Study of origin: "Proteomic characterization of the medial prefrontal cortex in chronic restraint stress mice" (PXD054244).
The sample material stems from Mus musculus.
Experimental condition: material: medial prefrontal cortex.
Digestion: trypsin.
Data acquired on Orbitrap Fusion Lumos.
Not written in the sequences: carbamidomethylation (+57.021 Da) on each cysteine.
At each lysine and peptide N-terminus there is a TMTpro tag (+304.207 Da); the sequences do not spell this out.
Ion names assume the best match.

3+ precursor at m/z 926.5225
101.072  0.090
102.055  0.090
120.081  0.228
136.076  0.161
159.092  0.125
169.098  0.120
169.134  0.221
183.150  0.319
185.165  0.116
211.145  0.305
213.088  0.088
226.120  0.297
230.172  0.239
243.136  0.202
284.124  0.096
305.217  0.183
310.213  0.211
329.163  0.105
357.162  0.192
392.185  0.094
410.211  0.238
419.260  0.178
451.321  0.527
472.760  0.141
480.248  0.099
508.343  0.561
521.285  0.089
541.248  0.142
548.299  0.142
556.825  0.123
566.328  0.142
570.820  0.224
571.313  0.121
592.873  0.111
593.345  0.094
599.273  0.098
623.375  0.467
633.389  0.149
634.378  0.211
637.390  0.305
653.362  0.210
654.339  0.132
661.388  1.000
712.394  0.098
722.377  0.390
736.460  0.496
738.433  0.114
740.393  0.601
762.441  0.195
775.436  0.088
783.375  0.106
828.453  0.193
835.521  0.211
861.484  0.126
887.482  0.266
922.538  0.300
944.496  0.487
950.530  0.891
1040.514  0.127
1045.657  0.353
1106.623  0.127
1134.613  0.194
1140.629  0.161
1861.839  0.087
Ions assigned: 451.321 y1 +K | 508.343 y2 +G | 623.375 y3 +D | 736.460 y4 +L | 835.521 y5 +V | 1045.657 y7 +PL | 738.433 y11 2+ | 1106.623 y19 2+ | 419.260 b1 +N | 566.328 b2 +F | 653.362 b3 +S | 740.393 b4 +S | 950.530 b6 +PL | 1134.613 b8 +PS | 722.377 b4-H2O | 712.394 a4 | 922.538 a6 | 226.120 internal PAG | 310.213 internal PLV | 357.162 internal PAGM | 541.248 internal PSPAGM | 102.055 imm. E | 120.081 imm. F | 305.217 tag ion
What it could be:
1. NFSSPLPSPAGMLEPLVLDGK - 99%
PTMs: only the fixed ones; Formula: C114[13C]14H207N25[15N]4O36S; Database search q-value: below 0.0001; Source protein: Mitogen-activated protein kinase kinase kinase kinase 2 (Map4k2, Q61161); Protein's organism: Mus musculus; Neutral mass: 2776.546 Da; Order not shown by the fragments: P5-L6, P7-S8, P9-A10, G11-E14, P15-L16